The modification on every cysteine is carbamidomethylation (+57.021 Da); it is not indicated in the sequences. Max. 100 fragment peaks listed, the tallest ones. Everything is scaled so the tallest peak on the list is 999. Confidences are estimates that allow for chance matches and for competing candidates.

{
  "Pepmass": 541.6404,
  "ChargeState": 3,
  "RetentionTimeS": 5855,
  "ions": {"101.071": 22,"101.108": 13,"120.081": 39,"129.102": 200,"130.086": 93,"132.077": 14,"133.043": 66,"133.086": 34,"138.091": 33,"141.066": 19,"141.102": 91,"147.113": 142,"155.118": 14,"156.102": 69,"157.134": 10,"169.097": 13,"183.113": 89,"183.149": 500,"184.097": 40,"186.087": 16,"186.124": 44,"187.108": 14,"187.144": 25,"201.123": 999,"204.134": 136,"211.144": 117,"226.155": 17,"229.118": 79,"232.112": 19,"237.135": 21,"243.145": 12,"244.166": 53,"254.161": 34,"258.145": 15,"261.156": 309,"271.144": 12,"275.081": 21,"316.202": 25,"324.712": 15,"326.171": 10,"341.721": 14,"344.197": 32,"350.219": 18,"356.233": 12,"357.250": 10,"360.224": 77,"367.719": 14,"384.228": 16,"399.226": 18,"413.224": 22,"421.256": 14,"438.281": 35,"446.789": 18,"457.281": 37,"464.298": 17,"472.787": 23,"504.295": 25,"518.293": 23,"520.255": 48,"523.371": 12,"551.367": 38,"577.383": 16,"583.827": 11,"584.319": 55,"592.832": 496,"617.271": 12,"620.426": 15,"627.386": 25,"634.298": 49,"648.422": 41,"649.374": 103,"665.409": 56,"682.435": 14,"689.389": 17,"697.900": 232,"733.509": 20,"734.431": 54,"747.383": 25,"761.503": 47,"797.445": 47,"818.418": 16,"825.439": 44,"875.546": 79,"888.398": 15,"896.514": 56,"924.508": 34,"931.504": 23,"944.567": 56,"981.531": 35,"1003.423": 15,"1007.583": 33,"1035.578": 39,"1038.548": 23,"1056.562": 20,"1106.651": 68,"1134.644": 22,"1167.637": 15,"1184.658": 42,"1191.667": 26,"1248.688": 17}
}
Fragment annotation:
y1 +K 147.113
y2 +G 204.134
y3 +G 261.156
y4 +V 360.224
y5 +C 520.255
y6 +N 634.298
y7 +L 747.383
y8 +A 818.418
y9 +L 931.504
y11 +PR 1184.658
y11^2+ 592.832
y12^2+ +L 649.374
y13^2+ +P 697.900
b2 +DL 229.118
b3 +P 326.171
y1-H2O 129.102
y1-NH3 130.086
y2-H2O 186.124
y2-NH3 187.108
y3-H2O 243.145
y6-NH3 617.271
y11-NH3 1167.637
y11-NH3^2+ 584.319
y13-NH3^2+ 689.389
b5-H2O 518.293
a2 201.123
internal LP-CO 183.149
internal LP 211.144
internal PR 254.161
internal NC 275.081
internal PRLA 438.281
internal PLPR 464.298
internal PRLAL 551.367
internal PLPRL 577.383
internal PLPRLA 648.422
internal PRLALN 665.409
imm K 101.108
imm C(cam) 133.043
Sequence: DLPLPRLALNCVGGK
Assignment confidence: very strong
Molecular formula: C71H123N21O20S | Calculated mass: 1621.8974 Da | Intensity explained: 70% | Organism: Mus musculus | Measured neutral mass: 1621.899 Da | Residues whose order the peaks leave open: D1-L2, P5-R6

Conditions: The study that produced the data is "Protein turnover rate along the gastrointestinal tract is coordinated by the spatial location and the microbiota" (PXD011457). The material is from Mus musculus. Conditions of this sample: fraction: SAX fraction pH 11. Digestion was done with trypsin. The data were collected using HCD fragmentation.